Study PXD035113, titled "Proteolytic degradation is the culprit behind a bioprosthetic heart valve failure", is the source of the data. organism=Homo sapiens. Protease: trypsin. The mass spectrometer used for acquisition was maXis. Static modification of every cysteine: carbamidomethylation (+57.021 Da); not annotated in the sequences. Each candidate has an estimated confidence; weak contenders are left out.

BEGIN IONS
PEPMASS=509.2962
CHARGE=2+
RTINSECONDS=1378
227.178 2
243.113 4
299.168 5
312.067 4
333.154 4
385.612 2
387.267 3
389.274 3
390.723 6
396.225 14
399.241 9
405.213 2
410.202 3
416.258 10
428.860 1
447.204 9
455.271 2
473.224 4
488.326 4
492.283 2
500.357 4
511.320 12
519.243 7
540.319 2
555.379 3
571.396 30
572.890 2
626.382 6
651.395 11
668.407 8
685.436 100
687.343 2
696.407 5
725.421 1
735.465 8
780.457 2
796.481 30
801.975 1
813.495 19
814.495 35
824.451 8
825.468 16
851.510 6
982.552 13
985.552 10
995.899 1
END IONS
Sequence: GFQNALIVR
How sure: 0.99
Mods: none
Formula: C46H76N14O12
Mass error: +1.1 ppm
Share of listed intensity explained: 52%
Cleavages seen: 5 of 8
Source protein: Albumin (ALB, P02769)
Species: Bos taurus
Observed mass: 1016.578 Da
Specificity: one end was not made by the enzyme
Order taken from the database: G1-F2, I7-R9
Fragment assignments: 387.267 y3; 500.357 y4; 571.396 y5; 685.436 y6; 813.495 y7; 333.154 b3; 447.204 b4; 668.407 y6-NH3; 796.481 y7-NH3; 825.468 b8-H2O; 227.178 LI internal